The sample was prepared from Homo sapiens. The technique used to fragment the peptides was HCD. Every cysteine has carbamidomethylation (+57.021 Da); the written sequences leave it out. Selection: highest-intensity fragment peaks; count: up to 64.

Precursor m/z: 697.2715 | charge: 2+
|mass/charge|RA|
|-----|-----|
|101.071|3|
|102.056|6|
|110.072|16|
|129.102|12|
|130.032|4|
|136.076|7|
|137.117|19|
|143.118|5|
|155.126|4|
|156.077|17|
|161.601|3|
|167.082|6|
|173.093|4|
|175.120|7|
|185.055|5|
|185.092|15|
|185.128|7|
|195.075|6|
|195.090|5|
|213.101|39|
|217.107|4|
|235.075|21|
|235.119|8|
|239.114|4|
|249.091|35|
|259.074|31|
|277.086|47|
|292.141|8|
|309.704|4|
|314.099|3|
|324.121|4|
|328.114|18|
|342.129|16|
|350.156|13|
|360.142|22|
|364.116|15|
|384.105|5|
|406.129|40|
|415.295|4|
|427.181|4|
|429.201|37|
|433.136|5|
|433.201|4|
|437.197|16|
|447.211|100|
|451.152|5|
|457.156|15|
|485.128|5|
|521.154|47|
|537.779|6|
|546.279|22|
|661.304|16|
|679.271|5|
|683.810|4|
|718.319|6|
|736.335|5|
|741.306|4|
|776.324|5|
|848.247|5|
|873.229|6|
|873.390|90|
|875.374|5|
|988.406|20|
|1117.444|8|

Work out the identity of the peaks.
447.211: y4+
873.390: y8+
521.154: b4+
277.086: b2+
406.129: b3+
213.101: y2+
429.201: y4-H2O+
249.091: a2+
259.074: b2-H2O+
546.279: y5+
988.406: y9+
328.114: DPD internal
156.077: y1+
110.072: Imm-H
437.197: y8++
342.129: b3-CH4SO+
661.304: y6+
457.156: b4-CH4SO+
350.156: y3+
292.141: PHG internal
1117.444: y10+
235.119: PH internal
102.056: Imm-E
776.324: y7+
427.181: PDDV internal

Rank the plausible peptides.
M(ox)EEDPDDVPHGH
Reliability: 0.99

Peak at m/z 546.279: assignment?
The ion y5+ gives the peak at m/z 546.279; it corresponds to the last 5 residues (VPHGH), charge 1+.